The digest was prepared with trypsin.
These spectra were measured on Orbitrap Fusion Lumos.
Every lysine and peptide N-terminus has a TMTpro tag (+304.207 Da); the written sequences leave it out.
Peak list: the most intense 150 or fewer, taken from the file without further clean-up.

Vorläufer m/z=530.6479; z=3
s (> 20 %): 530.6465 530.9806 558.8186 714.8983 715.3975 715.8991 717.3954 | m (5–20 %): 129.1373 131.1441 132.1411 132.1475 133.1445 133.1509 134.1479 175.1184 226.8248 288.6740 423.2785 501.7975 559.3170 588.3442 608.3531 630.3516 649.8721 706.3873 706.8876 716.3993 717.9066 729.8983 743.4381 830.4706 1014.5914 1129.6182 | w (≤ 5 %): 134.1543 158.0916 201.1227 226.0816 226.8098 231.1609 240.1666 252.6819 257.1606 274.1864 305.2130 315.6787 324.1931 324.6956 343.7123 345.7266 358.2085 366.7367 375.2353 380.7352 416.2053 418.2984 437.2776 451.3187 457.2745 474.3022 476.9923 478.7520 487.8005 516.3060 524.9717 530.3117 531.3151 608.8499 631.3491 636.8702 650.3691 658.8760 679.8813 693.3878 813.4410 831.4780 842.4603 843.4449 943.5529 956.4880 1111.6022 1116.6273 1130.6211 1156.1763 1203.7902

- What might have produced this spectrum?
  RDALLENVTVR
Reliability: 0.99
Competing matches: none

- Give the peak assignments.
  y1 175.12 | y2 274.19 | y3 375.24 | y4 474.30 | y5 588.34 | y7 830.47 | y8 943.55 | y9 1014.59 | y10 1129.62 | b1^2 231.16 | b2^2 288.67 | b3^2 324.19 | b4^2 380.74 | b5^2 437.28 | b6^2 501.80 | b7 1116.63 | b7^2 558.82 | b8^2 608.35 | b9^2 658.88 | y1-NH3 158.09 | y2-NH3 257.16 | y3-NH3 358.21 | y4-NH3 457.27 | y7-NH3 813.44 | y10-H2O 1111.60 | b3-NH3 630.35 | b3-NH3^2 315.68 | b4-NH3 743.44 | b9-H2O^2 649.87 | precursor-NH3^3 524.97 | precursor^3 530.65 | int. VT 201.12 | intact tag 305.21 | reporter ion 129.14 | reporter ion 131.14 | reporter ion 132.14 | reporter ion 132.15 | reporter ion 133.14 | reporter ion 133.15 | reporter ion 134.15 | reporter ion 134.15 | b3^2 13C 324.70 | precursor^3 13C 530.98 | precursor^3 13C2 531.32 | b7^2 13C 559.32 | b8^2 13C 608.85 | b3-NH3 13C 631.35 | b9-H2O^2 13C 650.37 | y7 13C 831.48 | y10 13C 1130.62

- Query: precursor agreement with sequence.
  The error is -0.2 ppm, given a calculated m/z of 530.6480.

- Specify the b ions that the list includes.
  b1, b2, b3, b4, b5, b6, b7, b8 and b9.

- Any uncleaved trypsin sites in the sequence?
  Yes, 1: after R1.